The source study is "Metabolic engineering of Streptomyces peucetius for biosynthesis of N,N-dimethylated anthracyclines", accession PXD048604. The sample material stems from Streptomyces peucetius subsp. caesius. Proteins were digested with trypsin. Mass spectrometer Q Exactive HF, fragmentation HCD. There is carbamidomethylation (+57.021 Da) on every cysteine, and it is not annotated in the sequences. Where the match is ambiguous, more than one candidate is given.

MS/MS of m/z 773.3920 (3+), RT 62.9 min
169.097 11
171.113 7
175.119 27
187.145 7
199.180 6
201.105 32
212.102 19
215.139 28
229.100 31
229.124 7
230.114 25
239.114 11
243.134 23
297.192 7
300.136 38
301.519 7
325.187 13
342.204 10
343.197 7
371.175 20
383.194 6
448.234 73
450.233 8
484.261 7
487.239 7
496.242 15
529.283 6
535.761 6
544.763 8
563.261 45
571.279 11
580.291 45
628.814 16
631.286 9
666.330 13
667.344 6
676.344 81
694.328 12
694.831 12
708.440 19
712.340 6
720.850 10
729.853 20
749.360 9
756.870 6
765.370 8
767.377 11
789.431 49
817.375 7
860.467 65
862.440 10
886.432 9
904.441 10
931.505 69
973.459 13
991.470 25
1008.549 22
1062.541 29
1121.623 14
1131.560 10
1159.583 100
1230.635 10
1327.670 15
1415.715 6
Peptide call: GATLWHTHSPAPMAAILDAMAR (very high, 99%)
Formula: C102H160N30O28S2
Error: +3.5 ppm
Matched intensity: 85%
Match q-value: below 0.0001
Measured neutral mass: 2317.154 Da
What each peak is: 175.119 is y1; 448.234 is y4; 563.261 is y5; 676.344 is y6; 789.431 is y7; 860.467 is y8; 931.505 is y9; 1062.541 is y10; 1230.635 is y12; 1327.670 is y13; 230.114 is b3; 343.197 is b4; 529.283 is b5; 666.330 is b6; 767.377 is b7; 904.441 is b8; 991.470 is b9; 496.242 is b9(2+); 544.763 is b10(2+); 1159.583 is b11; 580.291 is b11(2+); 628.814 is b12(2+); 694.328 is b13(2+); 729.853 is b14(2+); 765.370 is b15(2+); 212.102 is b3-H2O; 325.187 is b4-H2O; 886.432 is b8-H2O; 973.459 is b9-H2O; 487.239 is b9-H2O(2+); 535.761 is b10-H2O(2+); 571.279 is b11-H2O(2+); 720.850 is b14-H2O(2+); 169.097 is int(PA); 187.145 is int(TL-CO); 201.105 is int(PM-CO); 215.139 is int(TL); 229.100 is int(PM); 239.114 is int(HT); 300.136 is int(APM); 342.204 is int(ILD); 371.175 is int(APMA); 484.261 is int(PMAAI); 694.831 is b13(2+) 13C